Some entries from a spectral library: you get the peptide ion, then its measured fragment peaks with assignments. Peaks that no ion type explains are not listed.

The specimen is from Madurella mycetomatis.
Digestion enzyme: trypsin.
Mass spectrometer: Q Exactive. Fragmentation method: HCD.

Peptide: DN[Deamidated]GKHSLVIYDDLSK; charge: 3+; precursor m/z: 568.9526
147.11	193	y1
173.13	161	SL-CO internal
201.12	279	SL internal
216.13	164	y2-H2O
225.10	187	HS internal
231.06	157	b2
234.14	695	y2
249.16	203	IY-CO internal
277.15	137	IY internal
320.64	145	b6^2
347.23	333	y3
394.12	999	YDD internal
462.26	343	y4
507.21	341	IYDD internal
535.23	275	b5-H2O
577.28	518	y5
622.26	254	b6-H2O
640.27	374	b6
736.33	361	b7-NH3
740.34	892	y6
753.35	300	b7
852.42	214	b8
853.43	567	y7
952.50	159	y8
Match probability: 0.98

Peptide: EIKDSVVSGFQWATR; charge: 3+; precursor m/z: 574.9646
158.09	123	y1-NH3
159.09	226	imm(W)
165.10	100	y3-H2O^2
175.12	428	y1
177.10	188	GF-CO internal
187.11	76	SV internal
205.10	90	GF internal
215.14	200	a2
244.13	192	KD internal
259.14	159	y2-NH3
276.13	148	FQ internal
276.17	218	y2
292.13	80	SGF internal
322.17	102	y5-H2O^2
347.20	511	y3
430.23	158	KDSV internal
468.24	247	b4-H2O
516.26	101	y4-NH3
533.28	999	y4
555.28	151	b5-H2O
573.29	83	b5
643.33	91	y5-H2O
644.31	259	y5-NH3
654.34	203	b6-H2O
661.34	615	y5
672.36	134	b6
808.41	186	y6
865.43	398	y7
935.44	99	y8-NH3
952.46	762	y8
Match probability: 0.99